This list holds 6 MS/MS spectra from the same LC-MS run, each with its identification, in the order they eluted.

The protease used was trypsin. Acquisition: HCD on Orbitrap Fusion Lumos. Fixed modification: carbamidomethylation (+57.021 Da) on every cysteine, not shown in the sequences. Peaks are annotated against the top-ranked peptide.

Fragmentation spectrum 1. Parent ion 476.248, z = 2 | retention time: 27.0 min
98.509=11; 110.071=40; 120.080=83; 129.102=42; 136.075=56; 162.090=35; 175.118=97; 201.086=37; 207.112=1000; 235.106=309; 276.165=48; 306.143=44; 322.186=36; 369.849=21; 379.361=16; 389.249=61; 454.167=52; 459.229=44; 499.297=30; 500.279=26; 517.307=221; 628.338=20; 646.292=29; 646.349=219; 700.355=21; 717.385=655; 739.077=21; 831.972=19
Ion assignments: immonium F = 120.08 | y1+ = 175.12 | internal AE = 201.09 | a2+ = 207.11 | b2+ = 235.11 | y2+ = 276.17 | b3+ = 306.14 | y3+ = 389.25 | y4-H2O+ = 499.30 | y4-NH3+ = 500.28 | y4+ = 517.31 | y5-H2O+ = 628.34 | y5+ = 646.35 | y6-NH3+ = 700.36 | y6+ = 717.39
Possible peptides:
1. SFAEQLTR (high)
Mods: none | Formula: C41H66N12O14 | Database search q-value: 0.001

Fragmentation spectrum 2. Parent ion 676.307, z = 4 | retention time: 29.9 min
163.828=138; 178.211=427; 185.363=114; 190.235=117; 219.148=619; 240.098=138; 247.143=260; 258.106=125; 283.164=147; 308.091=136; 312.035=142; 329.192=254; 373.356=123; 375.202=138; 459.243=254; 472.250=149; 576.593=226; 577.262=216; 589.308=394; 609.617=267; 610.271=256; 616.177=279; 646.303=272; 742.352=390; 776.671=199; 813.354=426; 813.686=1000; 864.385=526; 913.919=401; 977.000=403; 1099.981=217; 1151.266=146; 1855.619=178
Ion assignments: a2+ = 219.15 | internal QE-H2O = 240.10 | b2+ = 247.14 | internal QE = 258.11 | y5++ = 283.16 | y3+ = 329.19 | b3+ = 375.20 | y15+++ = 576.59 | y16+++ = 609.62 | y13++ = 742.35 | y20+++ = 776.67 | y15++ = 864.39 | y16++ = 913.92 | y19++ = 1099.98
Possible peptides:
1. FVQEDEQVDEGEQRDDFAHVPGR (fairly high)
Mods: none | Formula: C114H168N34O43 | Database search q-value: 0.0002

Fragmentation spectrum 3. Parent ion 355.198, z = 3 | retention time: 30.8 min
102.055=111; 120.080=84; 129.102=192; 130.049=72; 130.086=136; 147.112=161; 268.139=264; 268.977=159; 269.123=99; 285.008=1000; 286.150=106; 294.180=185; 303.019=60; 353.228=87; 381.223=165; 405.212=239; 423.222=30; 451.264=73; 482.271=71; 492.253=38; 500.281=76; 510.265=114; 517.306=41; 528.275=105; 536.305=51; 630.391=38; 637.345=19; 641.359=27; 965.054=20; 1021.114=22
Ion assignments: a1+ = 102.06 | immonium F = 120.08 | y1-H2O+ = 129.10 | y1-NH3+ = 130.09 | y1+ = 147.11 | b2-H2O+ = 268.14 | b2-NH3+ = 269.12 | b2+ = 286.15 | y2+ = 294.18 | b3-H2O+ = 381.22 | y3-H2O+ = 405.21 | y3+ = 423.22 | a4+ = 500.28 | b4-H2O+ = 510.27 | b4+ = 528.28 | y4+ = 536.31 | b5+ = 641.36
Possible peptides:
1. ERLELEFK (high)
Mods: none | Formula: C48H78N12O15 | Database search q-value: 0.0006

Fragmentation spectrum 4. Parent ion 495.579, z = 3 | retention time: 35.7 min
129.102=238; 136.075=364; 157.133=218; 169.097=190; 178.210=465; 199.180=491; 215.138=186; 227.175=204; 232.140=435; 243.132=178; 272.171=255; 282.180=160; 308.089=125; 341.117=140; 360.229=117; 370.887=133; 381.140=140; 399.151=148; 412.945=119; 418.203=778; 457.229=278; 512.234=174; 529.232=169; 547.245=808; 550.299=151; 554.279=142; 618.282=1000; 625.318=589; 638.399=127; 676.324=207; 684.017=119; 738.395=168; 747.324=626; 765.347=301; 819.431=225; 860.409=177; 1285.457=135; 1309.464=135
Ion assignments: internal PA = 169.10 | internal LE-CO = 215.14 | internal LE = 243.13 | internal PAL = 282.18 | y4+ = 418.20 | b4+ = 457.23 | y5-H2O+ = 529.23 | y5+ = 547.25 | b5+ = 554.28 | y6+ = 618.28 | b6+ = 625.32 | b7+ = 738.40 | y7+ = 747.32 | y8+ = 860.41
Possible peptides:
1. LVEDPALEAEGDAR (high)
Mods: none | Formula: C62H101N17O25 | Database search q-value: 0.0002

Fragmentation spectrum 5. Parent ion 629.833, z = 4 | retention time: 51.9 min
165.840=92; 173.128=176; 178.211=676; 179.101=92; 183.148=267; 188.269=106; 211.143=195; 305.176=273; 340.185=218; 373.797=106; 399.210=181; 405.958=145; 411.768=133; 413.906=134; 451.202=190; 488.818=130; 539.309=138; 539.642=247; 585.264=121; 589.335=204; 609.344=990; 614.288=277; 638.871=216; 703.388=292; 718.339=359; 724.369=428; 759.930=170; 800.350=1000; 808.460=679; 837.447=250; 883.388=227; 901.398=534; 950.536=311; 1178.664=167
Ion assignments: internal PI-CO = 183.15 | internal PI = 211.14 | y5++ = 305.18 | internal PIE = 340.19 | y3+ = 399.21 | b9++ = 451.20 | y15+++ = 539.31 | y15+++ isotope = 539.64 | y11++ = 589.34 | y5+ = 609.34 | b6+ = 614.29 | y12++ = 638.87 | y13++ = 703.39 | b15-H2O++ = 718.34 | y6+ = 724.37 | y14++ = 759.93 | y15++ = 808.46 | y7+ = 837.45 | b9-H2O+ = 883.39 | b9+ = 901.40 | y8+ = 950.54
Possible peptides:
1. RTGPSDSEAPIEVGGLLLDPISHR (fairly high)
Mods: none | Formula: C108H178N32O37 | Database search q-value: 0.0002

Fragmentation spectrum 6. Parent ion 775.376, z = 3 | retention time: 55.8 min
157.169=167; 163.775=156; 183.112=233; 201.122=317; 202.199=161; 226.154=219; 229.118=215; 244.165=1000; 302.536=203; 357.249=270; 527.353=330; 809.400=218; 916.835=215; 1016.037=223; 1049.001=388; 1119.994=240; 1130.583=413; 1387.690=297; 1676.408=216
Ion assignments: a2+ = 201.12 | y2-H2O+ = 226.15 | b2+ = 229.12 | y2+ = 244.17 | y3+ = 357.25 | y5+ = 527.35 | y11+ = 1130.58 | y13+ = 1387.69
Possible peptides:
1. LDNAEAWHWASCDAGIGIIPK (fairly high)
Mods: only the fixed ones | Formula: C104H154N28O31S | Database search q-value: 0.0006